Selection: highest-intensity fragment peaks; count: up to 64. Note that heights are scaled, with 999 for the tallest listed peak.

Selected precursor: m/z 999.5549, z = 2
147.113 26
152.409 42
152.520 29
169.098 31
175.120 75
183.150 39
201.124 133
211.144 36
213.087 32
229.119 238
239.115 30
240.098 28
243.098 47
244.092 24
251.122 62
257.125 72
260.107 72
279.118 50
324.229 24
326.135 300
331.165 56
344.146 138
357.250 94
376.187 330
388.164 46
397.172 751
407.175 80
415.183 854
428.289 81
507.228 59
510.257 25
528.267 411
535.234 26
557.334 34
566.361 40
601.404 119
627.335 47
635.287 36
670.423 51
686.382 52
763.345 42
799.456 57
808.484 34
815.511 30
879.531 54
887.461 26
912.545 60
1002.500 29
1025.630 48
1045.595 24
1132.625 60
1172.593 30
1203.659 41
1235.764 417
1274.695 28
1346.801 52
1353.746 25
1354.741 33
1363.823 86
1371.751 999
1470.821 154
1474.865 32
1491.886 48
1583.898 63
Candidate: DIFMQQPILLELEAPIK
Estimated confidence: 0.99
Modifications: none; Chemical formula: C93H152N20O26S; Calculated monoisotopic mass: 1997.0907 Da; Mass error: +2.3 ppm; Bond coverage: 13 of 16; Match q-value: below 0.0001; Measured neutral mass: 1997.095 Da
Peak annotations: y1 at 147.113; a2 at 201.124; b2 at 229.119; internal PIL at 324.229; y3 at 357.250; b3 at 376.187; internal MQQ at 388.164; internal FMQ at 407.175; y4 at 428.289; b4 at 507.228; internal FMQQ at 535.234; y5 at 557.334; b5 at 635.287; y6 at 670.423; b6 at 763.345; y7 at 799.456; y8 at 912.545; y9 at 1025.630; y11 at 1235.764; y12-NH3 at 1346.801; y12 at 1363.823; y13-NH3 at 1474.865; y13 at 1491.886

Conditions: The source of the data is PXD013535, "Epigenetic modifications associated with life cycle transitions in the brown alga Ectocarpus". The sample was obtained from Ectocarpus siliculosus. Experimental condition: strain: Ec32; material: histones from isolated nuclei; extract: acid-extracted histones, SDS-PAGE gel band, protease digest. Protein cleavage by trypsin. Measured on Q Exactive HF-X (HCD).